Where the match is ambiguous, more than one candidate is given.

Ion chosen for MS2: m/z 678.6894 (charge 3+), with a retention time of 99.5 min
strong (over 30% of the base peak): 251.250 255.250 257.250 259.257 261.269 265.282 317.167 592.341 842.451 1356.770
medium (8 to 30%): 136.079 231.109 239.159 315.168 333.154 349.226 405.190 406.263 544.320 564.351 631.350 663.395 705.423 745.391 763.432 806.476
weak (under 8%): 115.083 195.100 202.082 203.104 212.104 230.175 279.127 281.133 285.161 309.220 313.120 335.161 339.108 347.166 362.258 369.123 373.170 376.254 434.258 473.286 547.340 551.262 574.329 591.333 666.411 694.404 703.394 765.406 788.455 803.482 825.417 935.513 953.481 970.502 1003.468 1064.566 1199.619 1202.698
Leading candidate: (tmtpro)-TWITEEQPNSAANLR (very strong, 99%)
Modified residues: a TMTpro tag on the N-terminus; Molecular formula: C82[13C]7H141N23[15N]2O29; Theoretical neutral mass: 2033.0503 Da; Mass error: -1.9 ppm; Intensity explained: 25%; Bond coverage: 11 of 14; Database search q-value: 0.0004; Observed mass: 2033.046 Da
Fragment ions: y8 at 842.451 | b2 at 592.341 | b3 at 705.423 | y7 at 745.391 | b1 at 406.263 | y6 at 631.350 | b4 at 806.476 | y5 at 544.320 | a2 at 564.351 | y8-17 at 825.417 | y4 at 473.286 | b6 at 1064.566 | y9 at 970.502 | b4-18 at 788.455 | b5 at 935.513 | b2-18 at 574.329 | y9-17 at 953.481

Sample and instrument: The sample comes from Cricetulus griseus. Experimental condition: run type: fraction series; strain: CHO-K1 GS; material: cells; extract: tryptic peptides, high pH reversed-phase fraction; fraction: fraction 2. The sample was digested using trypsin. Data acquired on timsTOF Pro.